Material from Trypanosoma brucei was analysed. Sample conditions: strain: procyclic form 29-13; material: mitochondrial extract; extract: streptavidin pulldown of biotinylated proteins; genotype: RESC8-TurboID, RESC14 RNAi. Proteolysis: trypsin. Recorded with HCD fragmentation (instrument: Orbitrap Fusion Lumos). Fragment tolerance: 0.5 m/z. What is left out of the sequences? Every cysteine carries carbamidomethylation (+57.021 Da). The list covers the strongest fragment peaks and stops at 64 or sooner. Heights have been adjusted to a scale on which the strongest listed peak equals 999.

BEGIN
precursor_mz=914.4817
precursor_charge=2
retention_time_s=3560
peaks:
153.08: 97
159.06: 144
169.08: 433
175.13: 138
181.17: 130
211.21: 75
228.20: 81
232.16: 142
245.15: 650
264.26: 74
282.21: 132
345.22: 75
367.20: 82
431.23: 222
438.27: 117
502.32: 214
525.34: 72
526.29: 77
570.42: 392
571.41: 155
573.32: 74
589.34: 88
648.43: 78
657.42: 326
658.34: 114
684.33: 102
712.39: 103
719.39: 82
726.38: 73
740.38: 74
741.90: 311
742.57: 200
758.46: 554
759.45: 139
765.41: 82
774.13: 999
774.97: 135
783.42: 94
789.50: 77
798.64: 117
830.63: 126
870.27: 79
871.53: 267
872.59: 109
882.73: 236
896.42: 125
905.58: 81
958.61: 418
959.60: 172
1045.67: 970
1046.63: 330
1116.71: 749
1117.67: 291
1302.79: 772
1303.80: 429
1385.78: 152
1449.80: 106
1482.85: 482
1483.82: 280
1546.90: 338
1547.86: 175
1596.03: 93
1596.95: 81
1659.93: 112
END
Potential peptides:
- APLPM[Oxidation]WASSLTSPQLGR: 0.99
Molecular formula: C81H130N22O24S; Calculated mass: 1826.9349 Da; Matched intensity: 70%; Protein match: SET domain-containing protein (Tb04.1D20.170, Q57Y34); Location: 90-106; Protein's organism: Trypanosoma brucei; Precursor neutral mass: 1826.949 Da
Ions assigned: 159.06 -> immonium W | 169.08 -> b_2 | 175.13 -> y_1 | 232.16 -> y_2 | 264.26 -> b_3-H2O | 282.21 -> b_3 | 345.22 -> y_3 | 526.29 -> b_5 | 570.42 -> y_5 | 571.41 -> y_5 M+1 | 657.42 -> y_6 | 658.34 -> y_6 M+1 | 712.39 -> b_6 | 740.38 -> y_7-H2O | 758.46 -> y_7 | 759.45 -> y_7 M+1 | 765.41 -> b_7-H2O | 774.13 -> y_14(2+) | 783.42 -> b_7 | 830.63 -> y_15(2+) | 870.27 -> y_16-H2O(2+) | 871.53 -> y_8 | 872.59 -> y_8 M+1 | 905.58 -> p-H2O(2+) | 958.61 -> y_9 | 959.60 -> y_9 M+1 | 1045.67 -> y_10 | 1046.63 -> y_10 M+1 | 1116.71 -> y_11 | 1117.67 -> y_11 M+1 | 1302.79 -> y_12 | 1303.80 -> y_12 M+1 | 1449.80 -> y_13 | 1483.82 -> b_14 | 1546.90 -> y_14 | 1547.86 -> y_14 M+1 | 1659.93 -> y_15